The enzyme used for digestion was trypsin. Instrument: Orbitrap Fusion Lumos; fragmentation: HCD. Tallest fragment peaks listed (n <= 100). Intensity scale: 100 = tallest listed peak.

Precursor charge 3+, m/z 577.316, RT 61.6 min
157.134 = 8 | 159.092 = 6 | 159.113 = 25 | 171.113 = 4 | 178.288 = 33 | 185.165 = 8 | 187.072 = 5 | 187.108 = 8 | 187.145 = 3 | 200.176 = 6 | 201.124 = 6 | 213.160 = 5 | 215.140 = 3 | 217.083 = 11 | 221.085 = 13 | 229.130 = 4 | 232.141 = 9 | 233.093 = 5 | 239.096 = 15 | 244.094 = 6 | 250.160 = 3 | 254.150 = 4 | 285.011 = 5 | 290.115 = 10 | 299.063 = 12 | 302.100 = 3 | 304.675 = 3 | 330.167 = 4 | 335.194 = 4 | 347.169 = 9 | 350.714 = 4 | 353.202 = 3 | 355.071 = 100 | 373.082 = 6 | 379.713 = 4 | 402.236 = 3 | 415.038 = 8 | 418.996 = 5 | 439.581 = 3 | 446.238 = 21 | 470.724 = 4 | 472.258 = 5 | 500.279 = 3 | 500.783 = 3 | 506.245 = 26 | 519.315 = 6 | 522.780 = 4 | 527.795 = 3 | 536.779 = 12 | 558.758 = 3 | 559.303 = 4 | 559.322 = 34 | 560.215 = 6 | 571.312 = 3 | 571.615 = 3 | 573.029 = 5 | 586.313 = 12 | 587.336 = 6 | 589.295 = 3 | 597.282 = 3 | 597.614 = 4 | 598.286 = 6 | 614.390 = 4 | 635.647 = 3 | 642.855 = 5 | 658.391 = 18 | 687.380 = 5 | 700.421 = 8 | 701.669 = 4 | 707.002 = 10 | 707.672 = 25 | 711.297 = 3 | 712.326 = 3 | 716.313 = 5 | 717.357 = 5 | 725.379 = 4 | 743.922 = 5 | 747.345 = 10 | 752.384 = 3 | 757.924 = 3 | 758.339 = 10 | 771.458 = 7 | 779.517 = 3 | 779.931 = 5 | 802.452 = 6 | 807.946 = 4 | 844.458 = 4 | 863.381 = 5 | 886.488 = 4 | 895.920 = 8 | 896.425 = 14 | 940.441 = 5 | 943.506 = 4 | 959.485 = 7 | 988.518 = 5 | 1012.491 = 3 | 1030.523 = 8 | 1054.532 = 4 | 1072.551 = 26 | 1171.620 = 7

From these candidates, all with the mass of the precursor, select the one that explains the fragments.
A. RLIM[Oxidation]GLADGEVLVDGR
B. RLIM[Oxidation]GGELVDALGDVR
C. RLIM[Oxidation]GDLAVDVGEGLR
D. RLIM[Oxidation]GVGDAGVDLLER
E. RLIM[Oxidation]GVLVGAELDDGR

Candidate A, RLIM[Oxidation]GLADGEVLVDGR.

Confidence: 0.99
Assigned peaks:
232.141	y2
347.169	y3
446.238	y4
559.322	y5
658.391	y6
844.458	y8
959.485	y9
1030.523	y10
587.336	b5
700.421	b6
350.714	b6^2
771.458	b7
886.488	b8
943.506	b9
472.258	b9^2
1072.551	b10
536.779	b10^2
1171.620	b11
586.313	b11^2
642.855	b12^2
1054.532	b10-18
571.312	p-18^3
244.094	internal-ADG
302.100	internal-DGE